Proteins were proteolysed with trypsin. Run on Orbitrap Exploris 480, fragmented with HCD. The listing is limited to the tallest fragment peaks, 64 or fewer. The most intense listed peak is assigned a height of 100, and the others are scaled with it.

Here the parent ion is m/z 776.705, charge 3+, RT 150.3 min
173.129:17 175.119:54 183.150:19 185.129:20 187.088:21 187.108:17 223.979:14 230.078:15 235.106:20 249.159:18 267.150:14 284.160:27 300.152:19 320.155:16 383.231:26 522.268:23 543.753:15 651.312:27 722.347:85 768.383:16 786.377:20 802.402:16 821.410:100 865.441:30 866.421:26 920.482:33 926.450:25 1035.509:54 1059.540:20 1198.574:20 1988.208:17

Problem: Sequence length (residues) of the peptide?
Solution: Residue count: 22.

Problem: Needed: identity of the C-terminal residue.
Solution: Arginine, written R.

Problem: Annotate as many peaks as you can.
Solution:
175.119,y_1
284.160,b_3
383.231,b_4
522.268,y_4
651.312,y_5
722.347,y_6
786.377,b_9
821.410,y_7
920.482,y_8
926.450,b_11-H2O
1035.509,y_9
1198.574,y_10

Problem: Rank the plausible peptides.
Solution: SPVVMSGAGSAWYDVVAEEFAR
Estimated probability: 99%

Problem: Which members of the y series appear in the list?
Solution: y1, y4, y5, y6, y7, y8, y9 and y10.

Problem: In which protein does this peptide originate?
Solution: Enzyme (Rmet_4770, Q1LDZ4), residues 242 to 263.

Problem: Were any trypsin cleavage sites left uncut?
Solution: No missed sites.

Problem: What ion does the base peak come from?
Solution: m/z 821.410 = y_7; the last 7 residues (VAEEFAR), charge 1+.